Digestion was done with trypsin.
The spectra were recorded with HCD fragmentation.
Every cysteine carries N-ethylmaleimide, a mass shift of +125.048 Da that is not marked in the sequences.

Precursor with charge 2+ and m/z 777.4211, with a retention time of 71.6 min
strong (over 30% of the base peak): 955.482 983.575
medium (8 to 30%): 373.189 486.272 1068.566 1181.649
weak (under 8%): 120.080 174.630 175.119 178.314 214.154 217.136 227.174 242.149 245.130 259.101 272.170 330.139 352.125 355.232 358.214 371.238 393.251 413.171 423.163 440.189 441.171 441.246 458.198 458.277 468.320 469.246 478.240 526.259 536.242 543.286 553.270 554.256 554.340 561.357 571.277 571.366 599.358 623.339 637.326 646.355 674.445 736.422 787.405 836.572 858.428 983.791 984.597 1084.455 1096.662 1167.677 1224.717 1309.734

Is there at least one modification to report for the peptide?
Nope.

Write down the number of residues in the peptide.
14 amino acid residues.

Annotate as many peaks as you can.
  175.119 y1 +R
  272.170 y2 +P
  371.238 y3 +V
  858.428 y8
  955.482 y9 +P
  478.240 y9^2+
  1181.649 y11 +IL
  245.130 b2 +ML
  373.189 b3 +Q
  486.272 b4 +I
  599.358 b5 +L
  1068.566 b10
  646.355 y12-18^2+
  469.246 b4-17
  217.136 a2
  458.277 a4
  571.366 a5
  214.154 int. LQ-28
  227.174 int. IL
  242.149 int. LQ
  355.232 int. LQI

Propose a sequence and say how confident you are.
MLQILPATAEDVPR, 99%

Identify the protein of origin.
RHTO0S11e01134g1_1 (RHTO0S_11e01134g, A0A061B6A9, Rhodotorula toruloides), residues 1 to 14 (other genes whose proteins hold it: 1).

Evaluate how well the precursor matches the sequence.
The calculated value is m/z 777.4214, and the resulting error is -0.4 ppm.

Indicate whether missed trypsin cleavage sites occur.
None present.